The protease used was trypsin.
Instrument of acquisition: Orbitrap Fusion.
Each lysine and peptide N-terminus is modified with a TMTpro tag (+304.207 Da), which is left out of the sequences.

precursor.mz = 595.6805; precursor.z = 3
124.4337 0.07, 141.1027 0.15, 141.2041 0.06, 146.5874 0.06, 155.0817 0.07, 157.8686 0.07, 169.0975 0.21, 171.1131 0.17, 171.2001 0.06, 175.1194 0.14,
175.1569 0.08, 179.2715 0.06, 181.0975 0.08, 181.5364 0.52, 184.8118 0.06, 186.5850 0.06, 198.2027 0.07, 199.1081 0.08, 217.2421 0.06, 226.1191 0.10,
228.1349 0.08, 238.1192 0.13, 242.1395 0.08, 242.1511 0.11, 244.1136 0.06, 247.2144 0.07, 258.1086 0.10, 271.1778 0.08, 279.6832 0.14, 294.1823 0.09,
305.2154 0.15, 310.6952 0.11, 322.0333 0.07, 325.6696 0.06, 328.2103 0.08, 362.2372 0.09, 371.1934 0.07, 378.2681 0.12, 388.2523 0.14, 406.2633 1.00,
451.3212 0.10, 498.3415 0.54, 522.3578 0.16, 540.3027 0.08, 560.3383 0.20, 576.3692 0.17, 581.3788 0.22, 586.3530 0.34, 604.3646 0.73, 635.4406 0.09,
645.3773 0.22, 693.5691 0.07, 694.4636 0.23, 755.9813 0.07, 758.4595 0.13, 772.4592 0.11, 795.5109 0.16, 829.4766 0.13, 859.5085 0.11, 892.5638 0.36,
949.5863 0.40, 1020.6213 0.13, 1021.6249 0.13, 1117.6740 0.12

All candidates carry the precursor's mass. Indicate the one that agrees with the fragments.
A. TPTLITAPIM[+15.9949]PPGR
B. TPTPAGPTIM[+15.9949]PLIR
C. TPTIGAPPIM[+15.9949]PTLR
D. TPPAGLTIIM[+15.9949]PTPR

Answer: B
A count of matched b and y ions gives 3 for A, 9 for B, 3 for C and 2 for D.

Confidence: 0.99
Assignments: y_1 at 175.1194, int. PAG at 226.1191, y_2-NH3 at 271.1778, cleaved tag at 305.2154, a_1 at 378.2681, b_1 at 406.2633, y_4 at 498.3415, a_3 at 576.3692, y_5-CH4SO at 581.3788, b_3-H2O at 586.3530, b_3 at 604.3646, y_5 at 645.3773, y_6-CH4SO at 694.4636, y_6 at 758.4595, b_5 at 772.4592, y_7-CH4SO at 795.5109, b_6 at 829.4766, y_7 at 859.5085, y_8-CH4SO at 892.5638, y_9-CH4SO at 949.5863, y_10-CH4SO at 1020.6213, y_10-CH4SO isotope at 1021.6249, y_11-CH4SO at 1117.6740